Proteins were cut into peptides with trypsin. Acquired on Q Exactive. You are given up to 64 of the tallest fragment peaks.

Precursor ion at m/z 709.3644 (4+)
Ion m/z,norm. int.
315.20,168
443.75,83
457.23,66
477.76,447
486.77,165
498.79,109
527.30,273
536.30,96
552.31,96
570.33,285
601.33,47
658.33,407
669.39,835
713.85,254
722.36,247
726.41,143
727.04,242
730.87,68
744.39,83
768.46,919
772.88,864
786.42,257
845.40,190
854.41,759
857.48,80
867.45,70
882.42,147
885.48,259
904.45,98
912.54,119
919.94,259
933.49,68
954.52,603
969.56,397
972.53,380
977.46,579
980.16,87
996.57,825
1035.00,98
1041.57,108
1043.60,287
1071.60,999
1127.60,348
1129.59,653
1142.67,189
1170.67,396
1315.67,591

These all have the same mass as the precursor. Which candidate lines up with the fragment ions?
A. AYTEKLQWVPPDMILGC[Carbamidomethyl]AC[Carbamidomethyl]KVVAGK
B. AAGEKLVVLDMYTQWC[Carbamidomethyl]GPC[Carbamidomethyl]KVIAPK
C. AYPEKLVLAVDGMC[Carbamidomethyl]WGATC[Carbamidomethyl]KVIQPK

B
How many b and y ions match? 1 for A, 18 for B and 1 for C.

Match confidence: 99%
What each peak is:
y3 +APK	315.20
y8	912.54
y9 +G	969.56
y10 +C[Carbamidomethyl]	1129.59
y11 +W	1315.67
y11^2	658.33
y12^2 +Q	722.36
y13^2 +T	772.88
y14^2 +Y	854.41
y15^2 +M	919.94
y16^2 +D	977.46
b5	457.23
b6 +L	570.33
b7 +V	669.39
b8 +V	768.46
b10 +LD	996.57
b10^2	498.79
b11 +M	1127.60
y12-NH3^2	713.85
y14-H2O^2	845.40
b6-H2O	552.31